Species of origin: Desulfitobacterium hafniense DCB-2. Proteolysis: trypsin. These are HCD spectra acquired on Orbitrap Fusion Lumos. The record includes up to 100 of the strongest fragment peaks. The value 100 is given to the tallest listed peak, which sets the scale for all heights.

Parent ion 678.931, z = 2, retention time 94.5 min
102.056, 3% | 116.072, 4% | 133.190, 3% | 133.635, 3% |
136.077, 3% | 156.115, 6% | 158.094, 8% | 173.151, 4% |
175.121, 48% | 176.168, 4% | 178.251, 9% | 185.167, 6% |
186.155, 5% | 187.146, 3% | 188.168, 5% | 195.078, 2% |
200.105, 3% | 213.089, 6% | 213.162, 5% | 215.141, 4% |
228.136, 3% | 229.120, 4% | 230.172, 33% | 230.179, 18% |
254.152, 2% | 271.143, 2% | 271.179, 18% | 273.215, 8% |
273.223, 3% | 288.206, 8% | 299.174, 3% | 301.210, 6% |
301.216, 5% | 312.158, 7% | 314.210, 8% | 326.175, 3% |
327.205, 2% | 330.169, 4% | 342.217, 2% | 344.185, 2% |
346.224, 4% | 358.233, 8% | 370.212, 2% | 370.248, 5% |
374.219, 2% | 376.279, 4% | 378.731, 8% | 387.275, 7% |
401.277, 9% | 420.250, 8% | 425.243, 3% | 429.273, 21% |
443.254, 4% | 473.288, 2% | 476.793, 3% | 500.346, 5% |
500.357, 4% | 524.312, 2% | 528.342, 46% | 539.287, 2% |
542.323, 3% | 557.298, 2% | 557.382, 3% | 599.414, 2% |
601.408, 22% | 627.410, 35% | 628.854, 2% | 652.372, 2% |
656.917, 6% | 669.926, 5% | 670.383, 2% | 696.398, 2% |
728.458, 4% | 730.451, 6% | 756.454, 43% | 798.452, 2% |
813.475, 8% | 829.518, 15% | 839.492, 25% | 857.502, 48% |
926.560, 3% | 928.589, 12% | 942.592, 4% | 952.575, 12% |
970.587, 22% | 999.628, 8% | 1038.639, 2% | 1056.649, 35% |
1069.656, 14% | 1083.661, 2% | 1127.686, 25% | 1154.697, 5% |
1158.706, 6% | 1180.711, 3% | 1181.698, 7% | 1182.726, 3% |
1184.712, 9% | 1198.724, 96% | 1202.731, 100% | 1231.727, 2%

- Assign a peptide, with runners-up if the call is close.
  (tmt)-AGAVVETLVIR
Posterior probability: 99%

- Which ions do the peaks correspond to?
  102.056 Imm-E | 158.094 y1-NH3 | 175.121 y1 | 185.167 LV-CO internal | 187.146 TL-CO internal | 213.162 LV internal | 215.141 TL internal | 228.136 GAV internal | 229.120 VE internal | 230.172 tag ion | 271.179 y2-NH3 | 273.215 a1 | 288.206 y2 | 301.210 b1 | 312.158 VET-H2O internal | 314.210 TLV internal | 326.175 ETL-H2O internal | 327.205 GAVV internal | 330.169 VET internal | 344.185 ETL internal | 358.233 b2 | 370.248 y3-NH3 | 387.275 y3 | 401.277 a3 | 429.273 b3 | 443.254 VETL internal | 500.346 a4 | 500.357 y4 | 528.342 b4 | 599.414 a5 | 601.408 y5 | 627.410 b5 | 669.926 precursor-H2O^2 | 728.458 a6 | 730.451 y6 | 756.454 b6 | 829.518 y7 | 839.492 b7-H2O | 857.502 b7 | 928.589 y8 | 942.592 a8 | 952.575 b8-H2O | 970.587 b8 | 999.628 y9 | 1038.639 y10-H2O | 1056.649 y10 | 1069.656 b9

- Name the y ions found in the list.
  y1, y2, y3, y4, y5, y6, y7, y8, y9 and y10.

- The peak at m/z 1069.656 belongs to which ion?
  m/z 1069.656 is identified as b9, representing the first 9 residues (AGAVVETLV), charge 1+.

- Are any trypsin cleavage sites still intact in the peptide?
  None.

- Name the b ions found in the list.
  b1, b2, b3, b4, b5, b6, b7, b8 and b9.